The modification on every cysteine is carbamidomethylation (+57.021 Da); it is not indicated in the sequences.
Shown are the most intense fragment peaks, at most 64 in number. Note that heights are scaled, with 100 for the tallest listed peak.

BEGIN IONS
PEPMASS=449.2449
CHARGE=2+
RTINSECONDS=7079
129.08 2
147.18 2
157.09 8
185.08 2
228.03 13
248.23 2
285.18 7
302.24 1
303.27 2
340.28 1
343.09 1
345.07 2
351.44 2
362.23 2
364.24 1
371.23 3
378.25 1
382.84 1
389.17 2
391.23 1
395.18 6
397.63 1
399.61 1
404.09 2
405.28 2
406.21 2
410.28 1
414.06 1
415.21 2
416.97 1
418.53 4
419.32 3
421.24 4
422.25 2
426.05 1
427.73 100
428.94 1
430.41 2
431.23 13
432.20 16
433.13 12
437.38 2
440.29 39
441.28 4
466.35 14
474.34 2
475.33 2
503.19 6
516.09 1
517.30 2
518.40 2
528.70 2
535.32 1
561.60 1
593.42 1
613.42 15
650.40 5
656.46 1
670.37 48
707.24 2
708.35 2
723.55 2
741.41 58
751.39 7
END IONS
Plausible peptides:
* [+43.0058]-LAGFAFTK	85%
PTMs: carbamylation on the N-terminus; Molecular formula: C43H64N10O11; Share of listed intensity explained: 55%; Backbone bonds with an ion: 7 of 7; Source protein: 5-methyltetrahydropteroyltriglutamate--homocysteine methyltransferase (metE, P80877); Residues: 502-509; Observed mass: 896.475 Da
Peak labels:
* 157.09 = b1
* 228.03 = b2
* 248.23 = y2
* 285.18 = b3
* 371.23 = y7(2+)
* 395.18 = y3
* 415.21 = b4-NH3
* 432.20 = b4
* 440.29 = precursor-H2O(2+)
* 466.35 = y4
* 503.19 = b5
* 613.42 = y5
* 650.40 = b6
* 670.37 = y6
* 741.41 = y7
* 751.39 = b7

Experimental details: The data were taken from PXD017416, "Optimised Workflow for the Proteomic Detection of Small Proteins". The sample is from Bacillus subtilis subsp. subtilis str. 168. The sample: strain: 168 trp+; material: cells; extract: Lys-C digest; method: LTQ Orbitrap Elite, CID. These are CID spectra. Fragment m/z values are accurate only to about 0.5.